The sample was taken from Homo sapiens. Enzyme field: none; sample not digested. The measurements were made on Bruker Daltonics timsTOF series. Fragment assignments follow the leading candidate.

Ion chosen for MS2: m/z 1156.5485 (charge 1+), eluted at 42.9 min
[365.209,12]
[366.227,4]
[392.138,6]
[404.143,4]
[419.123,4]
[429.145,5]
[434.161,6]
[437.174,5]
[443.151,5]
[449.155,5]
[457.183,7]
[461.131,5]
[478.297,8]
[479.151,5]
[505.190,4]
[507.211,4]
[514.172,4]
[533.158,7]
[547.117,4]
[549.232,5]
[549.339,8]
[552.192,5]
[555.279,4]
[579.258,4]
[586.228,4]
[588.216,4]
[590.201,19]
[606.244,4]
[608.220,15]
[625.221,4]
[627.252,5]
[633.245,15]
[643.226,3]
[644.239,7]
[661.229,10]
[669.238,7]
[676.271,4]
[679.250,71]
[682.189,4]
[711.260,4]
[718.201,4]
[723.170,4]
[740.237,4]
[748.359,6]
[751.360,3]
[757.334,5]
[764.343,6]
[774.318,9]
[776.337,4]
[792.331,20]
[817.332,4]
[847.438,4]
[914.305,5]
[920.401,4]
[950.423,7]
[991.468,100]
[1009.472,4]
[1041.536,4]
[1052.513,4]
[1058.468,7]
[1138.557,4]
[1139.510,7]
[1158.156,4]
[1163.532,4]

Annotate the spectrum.
365.209 (y3), 392.138 (b3), 478.297 (y4), 549.339 (y5), 590.201 (b5-H2O), 608.220 (b5), 661.229 (b6-H2O), 679.250 (b6), 748.359 (y7-NH3), 764.343 (a7), 774.318 (b7-H2O), 792.331 (b7), 920.401 (b8), 991.468 (b9), 1041.536 (y9), 1138.557 (parent-H2O), 1139.510 (parent-NH3)

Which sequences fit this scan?
DEFSEAIKAF (high, 99%)

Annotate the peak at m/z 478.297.
That peak, m/z 478.297, is y4: the last 4 residues (IKAF), charge 1+.

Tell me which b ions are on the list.
b3, b5, b6, b7, b8 and b9.